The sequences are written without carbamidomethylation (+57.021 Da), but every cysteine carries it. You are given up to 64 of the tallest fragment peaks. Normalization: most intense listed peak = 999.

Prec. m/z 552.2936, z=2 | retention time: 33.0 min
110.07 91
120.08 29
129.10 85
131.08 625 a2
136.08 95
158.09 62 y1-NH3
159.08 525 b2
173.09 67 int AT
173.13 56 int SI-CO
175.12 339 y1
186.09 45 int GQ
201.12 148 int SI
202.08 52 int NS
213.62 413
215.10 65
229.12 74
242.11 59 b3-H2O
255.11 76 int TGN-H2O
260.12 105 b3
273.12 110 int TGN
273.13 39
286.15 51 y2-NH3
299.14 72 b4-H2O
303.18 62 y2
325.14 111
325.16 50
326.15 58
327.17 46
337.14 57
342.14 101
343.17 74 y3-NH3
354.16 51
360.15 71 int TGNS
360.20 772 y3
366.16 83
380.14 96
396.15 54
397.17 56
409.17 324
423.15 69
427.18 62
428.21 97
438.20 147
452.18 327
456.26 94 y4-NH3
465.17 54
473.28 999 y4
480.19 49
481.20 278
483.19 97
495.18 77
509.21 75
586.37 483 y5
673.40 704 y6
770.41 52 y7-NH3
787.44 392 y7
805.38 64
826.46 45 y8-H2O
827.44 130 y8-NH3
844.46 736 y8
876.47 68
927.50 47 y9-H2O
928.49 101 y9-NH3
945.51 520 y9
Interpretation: SATGNSILGQR, 99%
Chemical formula: C44H78N16O17
Monoisotopic mass: 1102.5731 Da
Mass error: -0.4 ppm
Explained intensity: 69%
Cleavages seen: 9 of 10
Protein match: GTPase IMAP family member 1 (GIMAP1, Q8WWP7)
Protein positions: 41-51
Protein's organism: Homo sapiens
Stretches of unproven order: S1-A2

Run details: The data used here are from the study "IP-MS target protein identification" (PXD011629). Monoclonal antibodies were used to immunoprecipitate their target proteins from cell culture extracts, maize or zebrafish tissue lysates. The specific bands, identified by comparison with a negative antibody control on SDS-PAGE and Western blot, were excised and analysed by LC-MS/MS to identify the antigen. The sample: material: SDS-PAGE gel band of immunoprecipitate; treatment: immunoprecipitation with monoclonal antibody; extract: antibody pull-down, in-gel digest. Digestion: trypsin. Precursor fragmentation: HCD.